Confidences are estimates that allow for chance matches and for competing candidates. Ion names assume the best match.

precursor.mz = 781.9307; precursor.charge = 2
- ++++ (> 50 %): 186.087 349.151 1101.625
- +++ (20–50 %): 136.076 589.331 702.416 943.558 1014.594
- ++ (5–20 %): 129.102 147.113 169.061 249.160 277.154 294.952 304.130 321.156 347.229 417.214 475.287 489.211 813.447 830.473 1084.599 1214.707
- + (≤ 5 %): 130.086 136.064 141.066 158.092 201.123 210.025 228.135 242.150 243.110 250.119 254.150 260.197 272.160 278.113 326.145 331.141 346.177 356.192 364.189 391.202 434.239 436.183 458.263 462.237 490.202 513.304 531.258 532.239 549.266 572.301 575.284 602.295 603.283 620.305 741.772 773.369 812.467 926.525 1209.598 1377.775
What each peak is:
  147.113 y1+
  260.197 y2+
  347.229 y3+
  475.287 y4+
  589.331 y5+
  702.416 y6+
  830.473 y7+
  943.558 y8+
  1014.594 y9+
  1101.625 y10+
  1214.707 y11+
  1377.775 y12+
  186.087 b2+
  349.151 b3+
  462.237 b4+
  549.266 b5+
  620.305 b6+
  129.102 y1-H2O+
  130.086 y1-NH3+
  458.263 y4-NH3+
  572.301 y5-NH3+
  812.467 y7-H2O+
  813.447 y7-NH3+
  926.525 y8-NH3+
  1084.599 y10-NH3+
  169.061 b2-NH3+
  331.141 b3-H2O+
  531.258 b5-H2O+
  532.239 b5-NH3+
  602.295 b6-H2O+
  603.283 b6-NH3+
  158.092 a2+
  321.156 a3+
  434.239 a4+
  201.123 int. IS
  228.135 int. LN
  242.150 int. LQ
  243.110 int. NQ
  249.160 int. YI-CO
  250.119 int. NY-CO
  254.150 int. ISA-H2O
  272.160 int. ISA
  277.154 int. YI
  278.113 int. NY
  346.177 int. YIS-H2O
  356.192 int. QLN
  364.189 int. YIS
  136.076 immonium Y
Peptide: ANYISALQLNQSLK
Estimated confidence: 0.99
Other contenders: n/a
Modified residues: none | Error: +0.3 ppm | Intensity explained: 89% | Bonds covered: 12 of 13 | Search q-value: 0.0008 | Stretches of unproven order: A1-N2

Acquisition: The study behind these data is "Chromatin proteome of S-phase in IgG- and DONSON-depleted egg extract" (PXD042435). Sample species: Xenopus laevis. The protease here was trypsin. Instrument = Orbitrap Fusion Lumos.